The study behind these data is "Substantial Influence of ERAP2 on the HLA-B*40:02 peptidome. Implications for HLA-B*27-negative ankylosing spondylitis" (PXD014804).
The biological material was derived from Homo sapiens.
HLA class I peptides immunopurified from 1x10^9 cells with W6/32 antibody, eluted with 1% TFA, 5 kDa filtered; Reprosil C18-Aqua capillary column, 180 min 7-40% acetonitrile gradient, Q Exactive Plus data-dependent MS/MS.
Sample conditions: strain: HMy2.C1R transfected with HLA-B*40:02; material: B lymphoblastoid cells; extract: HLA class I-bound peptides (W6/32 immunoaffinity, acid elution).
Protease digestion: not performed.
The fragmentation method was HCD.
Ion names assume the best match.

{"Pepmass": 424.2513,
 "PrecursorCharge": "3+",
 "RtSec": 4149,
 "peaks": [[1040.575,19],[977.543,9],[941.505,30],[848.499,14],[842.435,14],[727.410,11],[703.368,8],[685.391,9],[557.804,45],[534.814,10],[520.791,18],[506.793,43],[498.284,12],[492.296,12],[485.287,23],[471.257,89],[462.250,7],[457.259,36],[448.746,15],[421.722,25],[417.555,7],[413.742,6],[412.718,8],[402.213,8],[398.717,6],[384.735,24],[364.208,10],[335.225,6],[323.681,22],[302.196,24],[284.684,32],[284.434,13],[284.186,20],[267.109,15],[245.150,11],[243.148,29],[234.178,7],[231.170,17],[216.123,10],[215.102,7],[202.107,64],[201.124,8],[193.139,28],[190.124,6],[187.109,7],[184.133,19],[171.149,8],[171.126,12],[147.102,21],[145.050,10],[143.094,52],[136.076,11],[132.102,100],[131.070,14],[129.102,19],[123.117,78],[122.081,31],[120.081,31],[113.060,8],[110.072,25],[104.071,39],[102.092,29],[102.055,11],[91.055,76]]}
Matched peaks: 102.055 [imm(E)], 132.102 [y1+], 231.170 [y2+], 243.148 [b4++], 364.208 [b6++], 412.718 [b7-H2O++], 421.722 [b7++], 462.250 [b8-H2O++], 471.257 [b8++], 485.287 [b4+], 520.791 [b9++], 727.410 [b6+], 842.435 [b7+], 941.505 [b8+], 1040.575 [b9+]
Putative IDs: {"REKALEDVVVL": "99%"}
Modified residues: none
Theoretical neutral mass: 1269.7293 Da
Intensity explained: 29%
Bond coverage: 6 of 10
Protein match: DENN domain-containing protein 1C (DENND1C, Q8IV53)
Observed mass: 1269.732 Da
Residues whose order the peaks leave open: R1-A4, L5-E6